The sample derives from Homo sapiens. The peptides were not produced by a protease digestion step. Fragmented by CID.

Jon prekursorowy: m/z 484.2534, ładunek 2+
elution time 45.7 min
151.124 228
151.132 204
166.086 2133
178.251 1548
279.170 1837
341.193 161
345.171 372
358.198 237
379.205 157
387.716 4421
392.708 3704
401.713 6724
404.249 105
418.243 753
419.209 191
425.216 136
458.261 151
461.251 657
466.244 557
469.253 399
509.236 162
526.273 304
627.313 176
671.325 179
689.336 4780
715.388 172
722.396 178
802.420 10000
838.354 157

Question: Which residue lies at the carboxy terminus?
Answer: The residue is phenylalanine (F).

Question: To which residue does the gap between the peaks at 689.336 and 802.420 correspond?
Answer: Delta = 113.084; match: leucine or isoleucine (L/I) (residue mass 113.084).

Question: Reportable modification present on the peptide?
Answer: Nope.

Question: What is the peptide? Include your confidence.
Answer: SPRGAGYLF
P(correct): 99%

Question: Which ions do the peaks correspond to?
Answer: y1 166.09 | y2 279.17 | b3 341.19 | b7++ 345.17 | b8-H2O++ 392.71 | b8++ 401.71 | b5 469.25 | b6 526.27 | y6 627.31 | b7-H2O 671.33 | b7 689.34 | b8 802.42